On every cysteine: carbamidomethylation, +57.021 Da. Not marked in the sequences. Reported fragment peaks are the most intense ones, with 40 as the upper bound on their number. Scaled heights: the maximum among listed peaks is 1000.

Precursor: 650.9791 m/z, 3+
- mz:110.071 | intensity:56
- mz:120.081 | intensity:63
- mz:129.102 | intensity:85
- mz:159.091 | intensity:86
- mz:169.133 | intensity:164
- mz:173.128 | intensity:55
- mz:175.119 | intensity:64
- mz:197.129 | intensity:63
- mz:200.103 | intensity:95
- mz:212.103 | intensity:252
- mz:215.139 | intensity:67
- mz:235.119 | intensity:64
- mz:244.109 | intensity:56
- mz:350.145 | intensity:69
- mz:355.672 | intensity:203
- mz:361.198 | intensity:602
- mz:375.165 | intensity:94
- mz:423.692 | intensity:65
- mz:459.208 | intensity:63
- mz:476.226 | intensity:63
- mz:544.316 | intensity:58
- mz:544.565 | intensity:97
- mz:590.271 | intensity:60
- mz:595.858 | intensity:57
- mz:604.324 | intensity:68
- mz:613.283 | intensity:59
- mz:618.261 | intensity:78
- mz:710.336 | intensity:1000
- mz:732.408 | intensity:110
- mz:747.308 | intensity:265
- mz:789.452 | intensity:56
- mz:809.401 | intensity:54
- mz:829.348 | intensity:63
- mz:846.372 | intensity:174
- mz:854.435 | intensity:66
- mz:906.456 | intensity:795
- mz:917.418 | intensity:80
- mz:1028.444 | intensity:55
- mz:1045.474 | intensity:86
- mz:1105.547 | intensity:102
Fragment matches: y_1 +R at 175.119, y_2 +W at 361.198, y_3 +D at 476.226, y_4 +H at 613.283, y_5 +P at 710.336, y_5++ at 355.672, y_6 +V at 809.401, y_7 +P at 906.456, y_9 +AQ at 1105.547, b_2 +PN at 212.103, b_3 +Y at 375.165, b_5 +GW at 618.261, b_6 +E at 747.308, b_7 +V at 846.372, b_8 +A at 917.418, b_9 +Q at 1045.474, b_7-NH3 at 829.348, b_9-NH3 at 1028.444, a_5 at 590.271, PV-CO internal at 169.133, PV internal at 197.129, AQ internal at 200.103, PH internal at 235.119, GW internal at 244.109, PHD internal at 350.145, imm H at 110.071, imm W at 159.091
Peptide: PNYGWEVAQPVPHDWR 0.99
Modifications: none; Calculated monoisotopic mass: 1949.9173 Da; Precursor mass error: -0.9 ppm; Bonds covered: 13 of 15; Source protein: Thioredoxin reductase 2, mitochondrial (TXNRD2, Q9NNW7); Position in protein: 111-126

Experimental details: Species of origin: Homo sapiens. The technique used to fragment the peptides was HCD.